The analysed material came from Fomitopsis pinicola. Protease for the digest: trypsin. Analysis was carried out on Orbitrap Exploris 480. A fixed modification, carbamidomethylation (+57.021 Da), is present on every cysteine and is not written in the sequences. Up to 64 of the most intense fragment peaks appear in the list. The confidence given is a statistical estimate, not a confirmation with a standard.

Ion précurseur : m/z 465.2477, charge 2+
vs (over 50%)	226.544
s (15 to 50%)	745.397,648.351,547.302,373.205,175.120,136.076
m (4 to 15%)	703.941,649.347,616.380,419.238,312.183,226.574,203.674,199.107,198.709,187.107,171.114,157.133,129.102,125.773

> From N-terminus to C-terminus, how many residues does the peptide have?
Number of residues: 8.

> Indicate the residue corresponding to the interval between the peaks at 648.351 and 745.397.
Peak-to-peak difference 97.046; matches proline (P), residue mass 97.053.

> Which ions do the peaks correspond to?
y6 (745.40), y5 (648.35), y4 (547.30), y6^2 (373.21), y1 (175.12), y3 (419.24)

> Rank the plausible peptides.
[+42.0106]-AAPTQMLR
How sure: 99%

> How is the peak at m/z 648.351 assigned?
The annotation at m/z 648.351 is y5, which stands for the last 5 residues (TQMLR), charge 1+.

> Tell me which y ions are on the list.
y1, y3, y4, y5 and y6.

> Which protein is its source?
NAD-binding protein (FOMPIDRAFT_134876, S8EQW0, Fomitopsis schrenkii), residues 2 to 9.